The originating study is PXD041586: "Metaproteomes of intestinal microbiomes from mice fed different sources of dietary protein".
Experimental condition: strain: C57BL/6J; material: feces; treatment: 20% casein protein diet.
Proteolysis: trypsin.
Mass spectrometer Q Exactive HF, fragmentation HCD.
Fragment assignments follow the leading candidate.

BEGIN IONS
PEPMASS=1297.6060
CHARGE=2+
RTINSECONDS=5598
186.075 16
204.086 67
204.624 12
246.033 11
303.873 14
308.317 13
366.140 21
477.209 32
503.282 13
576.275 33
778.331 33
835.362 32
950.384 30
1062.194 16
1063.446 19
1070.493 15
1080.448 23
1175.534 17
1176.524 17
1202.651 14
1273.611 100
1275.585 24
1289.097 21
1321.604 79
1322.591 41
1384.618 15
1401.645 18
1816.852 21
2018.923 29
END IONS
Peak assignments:
503.282 → y4
835.362 → y7 +C(+57.02)GD
950.384 → y8 +D
1273.611 → y11 +PLL
1401.645 → y12 +Q
1816.852 → y16
2018.923 → y18 +SD
477.209 → b4
576.275 → b5 +V
778.331 → b7 +SD
1080.448 → b10 +SQS
1321.604 → b12 +LQ
1384.618 → y12-NH3
1063.446 → b10-NH3
1175.534 → b11-H2O
1176.524 → b11-NH3
1289.097 → precursor-NH3 2+
First choice: (-17.03)-QDLHVSDSQSLQPLLDC(+57.02)GDNEIK, fairly high
Modified residues: cyclisation to pyroglutamate on the N-terminus and carbamidomethylation on C17
Precursor error: +0.3 ppm
Intensity explained: 67%
Bond coverage: 9 of 22
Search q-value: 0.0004
Neutral mass: 2593.197 Da
Residues whose order the peaks leave open: Q1-H4, S6-D7, S8-S10, P13-L15, C17-D19, N20-K23